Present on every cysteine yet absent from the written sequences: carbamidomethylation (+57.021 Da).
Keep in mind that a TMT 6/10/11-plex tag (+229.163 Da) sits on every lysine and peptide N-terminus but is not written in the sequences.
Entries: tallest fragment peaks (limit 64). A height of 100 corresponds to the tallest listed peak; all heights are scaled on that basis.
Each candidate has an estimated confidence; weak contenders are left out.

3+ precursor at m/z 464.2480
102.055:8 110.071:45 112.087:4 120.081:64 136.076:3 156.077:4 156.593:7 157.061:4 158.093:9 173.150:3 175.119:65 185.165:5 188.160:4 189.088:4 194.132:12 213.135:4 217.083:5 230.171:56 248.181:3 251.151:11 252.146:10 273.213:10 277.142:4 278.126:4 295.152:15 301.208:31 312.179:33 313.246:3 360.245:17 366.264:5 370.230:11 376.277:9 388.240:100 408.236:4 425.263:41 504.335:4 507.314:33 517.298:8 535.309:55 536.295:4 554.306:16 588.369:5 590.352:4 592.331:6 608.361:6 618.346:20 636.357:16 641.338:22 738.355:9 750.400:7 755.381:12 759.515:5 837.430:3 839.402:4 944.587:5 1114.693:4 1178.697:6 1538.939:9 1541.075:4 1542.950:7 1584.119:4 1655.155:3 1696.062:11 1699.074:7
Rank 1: ASFTNSELHR
Chance of being right: 99%
Modified residues: only the fixed ones
Molecular formula: C57[13C]4H96N17[15N]O19
Calculated monoisotopic mass: 1389.7204 Da
Intensity explained: 83%
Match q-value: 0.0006
Protein match: Tyrosine-protein phosphatase non-receptor type 23 (PTPN23, Q9H3S7)
Stretches of unproven order: none
Ion assignments:
388.240 b_2
175.119 y_1
120.081 immonium F
230.171 cleaved tag
535.309 b_3
110.071 immonium H
425.263 y_3
312.179 y_2
507.314 a_3
301.208 b_1
641.338 y_5
618.346 b_4-H2O
360.245 a_2
554.306 y_4
636.357 b_4
295.152 y_2-NH3
755.381 y_6
370.230 b_2-H2O
251.151 int LH
273.213 a_1
738.355 y_6-NH3
158.093 y_1-NH3
517.298 b_3-H2O
102.055 immonium E
156.593 y_2 2+
750.400 b_5
608.361 a_4
217.083 int SE
112.087 immonium R-NH3
408.236 y_3-NH3
189.088 int SE-CO
213.135 y_3 2+
536.295 y_4-H2O
839.402 y_7-NH3
837.430 b_6

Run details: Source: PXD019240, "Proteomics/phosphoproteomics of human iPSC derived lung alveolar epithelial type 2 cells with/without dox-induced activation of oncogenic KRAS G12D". The sample was obtained from Homo sapiens. Conditions of this sample: strain: iPSC line with NKX2-1 GFP and SFTPC tdTomato reporters; material: iPSC-derived alveolar epithelial type 2 cells; genotype: doxycycline-inducible KRAS G12D in AAVS1; extract: whole proteome; tmt mix: doxycycline vs vehicle. Peptides were generated by digestion with trypsin. MS instrument: Q Exactive HF-X. Fragment peaks have been charge-reduced to 1+ wherever their charge could be determined.